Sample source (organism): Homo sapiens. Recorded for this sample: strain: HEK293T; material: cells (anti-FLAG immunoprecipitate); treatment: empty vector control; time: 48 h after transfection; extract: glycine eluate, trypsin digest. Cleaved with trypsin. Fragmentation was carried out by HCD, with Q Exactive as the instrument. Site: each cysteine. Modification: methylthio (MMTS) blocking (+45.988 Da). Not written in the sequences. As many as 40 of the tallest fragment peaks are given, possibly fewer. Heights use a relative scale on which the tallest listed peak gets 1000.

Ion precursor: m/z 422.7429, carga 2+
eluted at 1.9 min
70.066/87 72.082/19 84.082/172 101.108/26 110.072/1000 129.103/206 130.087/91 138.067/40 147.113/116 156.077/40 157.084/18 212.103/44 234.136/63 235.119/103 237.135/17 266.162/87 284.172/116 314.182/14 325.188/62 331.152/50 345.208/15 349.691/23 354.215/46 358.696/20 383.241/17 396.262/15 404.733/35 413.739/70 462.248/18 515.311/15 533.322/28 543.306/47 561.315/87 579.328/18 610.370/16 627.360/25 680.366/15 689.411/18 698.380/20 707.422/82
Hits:
1. HPNLVHK 0.99
Modified residues: none
Theoretical neutral mass: 843.4715 Da
Intensity explained: 89%
Backbone bonds with an ion: 5 of 6
Measured neutral mass: 843.471 Da
Order not fixed by the main ion series: N3-L4
Peak identities: 70.07 -> immonium P; 72.08 -> immonium V; 84.08 -> immonium K-NH3; 101.11 -> immonium K; 110.07 -> immonium H; 129.10 -> y1-H2O; 130.09 -> y1-NH3; 147.11 -> y1; 212.10 -> int. PN; 235.12 -> b2; 237.14 -> int. VH; 266.16 -> y2-H2O; 284.17 -> y2; 325.19 -> int. PNL; 331.15 -> b3-H2O; 349.69 -> b6++; 354.22 -> y6++; 383.24 -> y3; 413.74 -> precursor-H2O++; 462.25 -> b4; 533.32 -> a5; 543.31 -> b5-H2O; 561.32 -> b5; 610.37 -> y5; 680.37 -> b6-H2O; 698.38 -> b6; 707.42 -> y6